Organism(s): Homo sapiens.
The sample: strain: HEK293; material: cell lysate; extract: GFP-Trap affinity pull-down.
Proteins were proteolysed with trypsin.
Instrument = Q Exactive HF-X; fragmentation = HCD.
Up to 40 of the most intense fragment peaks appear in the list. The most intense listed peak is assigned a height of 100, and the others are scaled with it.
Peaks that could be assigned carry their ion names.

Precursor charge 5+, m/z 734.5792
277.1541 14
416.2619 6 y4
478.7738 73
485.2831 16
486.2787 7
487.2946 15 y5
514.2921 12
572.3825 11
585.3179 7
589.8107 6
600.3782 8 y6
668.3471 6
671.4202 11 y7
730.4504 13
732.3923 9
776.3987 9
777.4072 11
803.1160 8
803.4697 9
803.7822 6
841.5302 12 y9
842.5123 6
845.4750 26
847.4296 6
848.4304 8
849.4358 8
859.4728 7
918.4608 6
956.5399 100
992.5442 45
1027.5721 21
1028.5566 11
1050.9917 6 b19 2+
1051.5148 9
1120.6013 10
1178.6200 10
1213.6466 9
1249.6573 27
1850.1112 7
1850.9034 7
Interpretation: M[Oxidation]IEDAERDGTLKPGDTIIEPTSGNTGIGLALAAAVR
ID confidence: 0.60